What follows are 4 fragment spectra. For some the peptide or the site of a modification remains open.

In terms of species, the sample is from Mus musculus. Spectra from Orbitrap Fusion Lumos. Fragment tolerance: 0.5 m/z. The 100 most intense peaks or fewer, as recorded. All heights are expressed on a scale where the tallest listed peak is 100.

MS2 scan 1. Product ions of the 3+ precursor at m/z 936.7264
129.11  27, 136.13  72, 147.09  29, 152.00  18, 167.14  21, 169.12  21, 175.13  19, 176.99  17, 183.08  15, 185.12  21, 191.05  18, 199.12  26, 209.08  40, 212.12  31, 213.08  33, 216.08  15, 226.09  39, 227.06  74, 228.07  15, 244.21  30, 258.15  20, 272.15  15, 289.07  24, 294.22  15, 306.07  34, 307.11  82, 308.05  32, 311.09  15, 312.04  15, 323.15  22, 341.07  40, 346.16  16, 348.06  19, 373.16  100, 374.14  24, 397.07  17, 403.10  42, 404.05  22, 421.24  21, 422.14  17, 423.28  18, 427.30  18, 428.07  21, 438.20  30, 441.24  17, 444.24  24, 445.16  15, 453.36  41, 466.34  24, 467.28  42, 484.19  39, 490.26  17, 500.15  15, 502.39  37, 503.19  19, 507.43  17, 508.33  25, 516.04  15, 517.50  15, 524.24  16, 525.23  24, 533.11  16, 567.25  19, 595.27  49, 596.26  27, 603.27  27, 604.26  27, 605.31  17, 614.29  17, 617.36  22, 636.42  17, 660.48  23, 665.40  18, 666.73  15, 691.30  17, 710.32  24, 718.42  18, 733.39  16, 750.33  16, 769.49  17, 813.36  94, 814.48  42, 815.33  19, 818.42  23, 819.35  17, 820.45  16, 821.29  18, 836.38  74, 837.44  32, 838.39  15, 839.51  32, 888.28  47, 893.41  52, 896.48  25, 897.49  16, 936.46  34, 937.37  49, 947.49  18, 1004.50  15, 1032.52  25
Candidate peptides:
* ITNHEDGS(ph)PVNEPNETT(ph)PLTEPEK	85%
* ITNHEDGS(ph)PVNEPNET(ph)TPLTEPEK	10%
These differ only in where the modification sits.
Modifications: phosphorylation on S8 and phosphorylation on T17 | Theoretical neutral mass: 2807.1576 Da | Mass error: -0.1 ppm | Observed mass: 2807.157 Da | Residues the ladder does not order: I1-H4, G7-E12, P13-T17, P18-L19, P22-E23
What each peak is, taking the likeliest candidate:
  147.09 y1
  373.16 y3
  502.39 y4
  603.27 y5
  813.36 y7
  718.42 y12^2
  466.34 b4
  595.27 b5
  710.32 b6
  129.11 y1-18
  258.15 y2-18
  896.48 y8-98
  750.33 b7-17
  836.38 b8-98
  467.28 b9-98^2
  1032.52 b10-98
  374.14 y3+i
  814.48 y7+i
  837.44 b8-98+i
  897.49 y8-98+i

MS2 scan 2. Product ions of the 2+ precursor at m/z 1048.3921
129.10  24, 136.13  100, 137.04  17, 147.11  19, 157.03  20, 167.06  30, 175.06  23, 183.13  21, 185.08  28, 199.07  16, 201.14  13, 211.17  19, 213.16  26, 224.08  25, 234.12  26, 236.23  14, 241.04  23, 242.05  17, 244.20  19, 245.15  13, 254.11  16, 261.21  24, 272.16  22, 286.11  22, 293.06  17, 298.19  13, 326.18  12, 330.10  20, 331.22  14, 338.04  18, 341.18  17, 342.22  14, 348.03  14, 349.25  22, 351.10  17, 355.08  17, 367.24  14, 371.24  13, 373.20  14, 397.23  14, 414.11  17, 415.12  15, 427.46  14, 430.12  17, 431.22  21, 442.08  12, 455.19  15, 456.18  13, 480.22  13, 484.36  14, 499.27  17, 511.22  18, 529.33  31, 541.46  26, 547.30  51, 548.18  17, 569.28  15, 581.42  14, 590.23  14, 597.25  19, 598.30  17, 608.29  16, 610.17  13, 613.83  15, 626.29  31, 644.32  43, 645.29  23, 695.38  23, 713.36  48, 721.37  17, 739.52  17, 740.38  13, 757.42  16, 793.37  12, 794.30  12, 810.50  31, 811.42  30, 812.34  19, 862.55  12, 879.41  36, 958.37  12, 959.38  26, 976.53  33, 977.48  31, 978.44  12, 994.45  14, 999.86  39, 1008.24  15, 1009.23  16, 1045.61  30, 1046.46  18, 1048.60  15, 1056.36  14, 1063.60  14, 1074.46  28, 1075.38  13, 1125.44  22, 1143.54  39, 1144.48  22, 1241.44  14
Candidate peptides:
* MGPSSSPIPS(ph)PS(ph)PS(ph)PTDSK	75%
* MGPSSSPIPS(ph)PS(ph)PSPT(ph)DSK	15%
These differ only in where the modification sits.
Observed mass: 2094.770 Da
What each peak is, taking the likeliest candidate:
  147.11 y1
  234.12 y2
  349.25 y3
  1075.38 y9
  862.55 y15^2
  286.11 b3
  373.20 b4
  644.32 b7
  757.42 b8
  129.10 y1-18
  713.36 y7-98
  793.37 y7-18
  1241.44 y11-98
  626.29 b7-18
  547.30 y5 or b6
  999.86 precursor-98^2
  645.29 b7+i

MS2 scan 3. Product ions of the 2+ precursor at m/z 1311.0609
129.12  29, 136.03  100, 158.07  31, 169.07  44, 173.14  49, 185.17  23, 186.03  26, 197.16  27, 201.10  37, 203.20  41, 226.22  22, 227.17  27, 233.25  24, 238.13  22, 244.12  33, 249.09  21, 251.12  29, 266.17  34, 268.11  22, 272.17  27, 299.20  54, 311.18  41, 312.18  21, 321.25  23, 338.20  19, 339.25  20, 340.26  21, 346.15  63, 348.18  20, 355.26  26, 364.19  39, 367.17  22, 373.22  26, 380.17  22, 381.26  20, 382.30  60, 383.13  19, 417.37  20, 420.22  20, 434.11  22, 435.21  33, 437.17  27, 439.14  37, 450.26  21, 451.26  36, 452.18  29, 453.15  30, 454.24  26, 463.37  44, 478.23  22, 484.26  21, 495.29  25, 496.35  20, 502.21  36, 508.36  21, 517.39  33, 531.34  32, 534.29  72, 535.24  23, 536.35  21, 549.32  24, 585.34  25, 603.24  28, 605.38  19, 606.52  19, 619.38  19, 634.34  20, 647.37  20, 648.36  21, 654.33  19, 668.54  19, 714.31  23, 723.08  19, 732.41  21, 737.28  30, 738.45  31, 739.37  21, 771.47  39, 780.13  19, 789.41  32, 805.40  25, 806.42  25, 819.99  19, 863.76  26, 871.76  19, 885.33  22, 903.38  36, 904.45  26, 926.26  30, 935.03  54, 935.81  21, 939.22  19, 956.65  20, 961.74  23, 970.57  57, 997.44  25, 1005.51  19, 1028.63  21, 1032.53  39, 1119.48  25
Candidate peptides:
* DKEETEGNESSEATS(ph)PVNAIYSLA	75%
* DKEETEGNESSEAT(ph)SPVNAIYSLA	15%
* DKEETEGNESS(ph)EATSPVNAIYSLA	10%
These differ only in where the modification sits.
Observed mass: 2620.107 Da
What each peak is, taking the likeliest candidate:
  203.20 y2
  453.15 y4
  244.12 b2
  373.22 b3
  502.21 b4
  603.24 b5
  732.41 b6
  789.41 b7
  903.38 b8
  1032.53 b9
  1119.48 b10
  185.17 y2-18
  272.17 y3-18
  619.38 y6-18
  226.22 b2-18
  227.17 b2-17
  355.26 b3-18
  484.26 b4-18
  585.34 b5-18
  714.31 b6-18
  885.33 b8-18
  136.03 imm. Y
  904.45 b8+i

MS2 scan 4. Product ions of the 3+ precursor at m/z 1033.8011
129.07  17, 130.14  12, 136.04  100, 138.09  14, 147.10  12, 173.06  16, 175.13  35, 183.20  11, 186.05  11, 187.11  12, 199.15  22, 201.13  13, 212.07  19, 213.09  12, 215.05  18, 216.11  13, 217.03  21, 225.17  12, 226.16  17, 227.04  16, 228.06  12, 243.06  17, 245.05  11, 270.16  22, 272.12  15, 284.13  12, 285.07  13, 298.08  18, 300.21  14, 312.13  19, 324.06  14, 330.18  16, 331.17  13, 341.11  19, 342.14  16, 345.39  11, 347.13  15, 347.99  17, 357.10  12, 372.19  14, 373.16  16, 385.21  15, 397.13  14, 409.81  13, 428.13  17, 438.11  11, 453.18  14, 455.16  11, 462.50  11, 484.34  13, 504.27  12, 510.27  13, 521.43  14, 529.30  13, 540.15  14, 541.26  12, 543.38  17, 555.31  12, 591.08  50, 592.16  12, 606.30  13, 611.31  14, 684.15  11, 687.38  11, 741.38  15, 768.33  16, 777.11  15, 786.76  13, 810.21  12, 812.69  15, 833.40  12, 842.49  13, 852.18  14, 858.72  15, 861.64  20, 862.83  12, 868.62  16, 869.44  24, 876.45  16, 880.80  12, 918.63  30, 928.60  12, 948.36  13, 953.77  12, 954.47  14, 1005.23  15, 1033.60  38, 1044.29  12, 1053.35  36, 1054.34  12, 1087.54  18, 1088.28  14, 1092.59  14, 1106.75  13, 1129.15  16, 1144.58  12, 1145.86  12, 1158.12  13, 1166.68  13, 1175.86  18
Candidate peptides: unidentified
Observed mass: 3098.381 Da